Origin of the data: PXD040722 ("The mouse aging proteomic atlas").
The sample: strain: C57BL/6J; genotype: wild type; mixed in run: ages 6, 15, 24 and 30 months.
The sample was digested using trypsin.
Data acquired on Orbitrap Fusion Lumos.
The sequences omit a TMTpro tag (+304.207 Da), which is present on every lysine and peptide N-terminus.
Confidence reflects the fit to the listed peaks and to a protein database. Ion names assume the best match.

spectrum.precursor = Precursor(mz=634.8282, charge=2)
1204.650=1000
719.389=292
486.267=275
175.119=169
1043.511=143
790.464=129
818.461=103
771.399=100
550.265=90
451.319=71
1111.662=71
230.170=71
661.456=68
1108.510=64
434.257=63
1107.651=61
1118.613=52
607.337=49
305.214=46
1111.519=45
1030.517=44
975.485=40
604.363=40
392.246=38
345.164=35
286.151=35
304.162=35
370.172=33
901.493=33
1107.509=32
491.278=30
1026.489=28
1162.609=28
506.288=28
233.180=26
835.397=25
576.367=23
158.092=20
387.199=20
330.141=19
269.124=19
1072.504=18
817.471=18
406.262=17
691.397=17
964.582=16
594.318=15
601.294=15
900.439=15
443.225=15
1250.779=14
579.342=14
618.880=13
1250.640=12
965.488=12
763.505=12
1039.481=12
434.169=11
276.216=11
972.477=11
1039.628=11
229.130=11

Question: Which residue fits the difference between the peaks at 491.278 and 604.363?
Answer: The distance between the peaks is 113.085, which fits the residue mass of leucine or isoleucine (L/I), 113.084.

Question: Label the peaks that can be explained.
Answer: 175.119 -> y1; 304.162 -> y2; 550.265 -> y4; 835.397 -> y7; 434.257 -> b1; 491.278 -> b2; 604.363 -> b3; 719.389 -> b4; 818.461 -> b5; 965.488 -> b6; 158.092 -> y1-NH3; 286.151 -> y2-H2O; 387.199 -> y3-CH4SO; 434.169 -> y3-NH3; 486.267 -> y4-CH4SO; 601.294 -> y5-CH4SO; 771.399 -> y7-CH4SO; 901.493 -> b6-CH4SO; 406.262 -> a1; 576.367 -> a3; 691.397 -> a4; 790.464 -> a5; 305.214 -> cleaved tag

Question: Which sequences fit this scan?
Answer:
- EGLDVM(ox)ER: 99%

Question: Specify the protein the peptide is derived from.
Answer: E3 ubiquitin-protein ligase MARCHF5 (Marchf5, Q3KNM2), residues 129 to 136.

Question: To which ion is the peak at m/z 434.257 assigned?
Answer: That's b1 at m/z 434.257, in other words the first residue (E), charge 1+.

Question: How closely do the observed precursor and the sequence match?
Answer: Calc. m/z 634.8274, error +1.2 ppm.

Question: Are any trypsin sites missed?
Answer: No site was missed.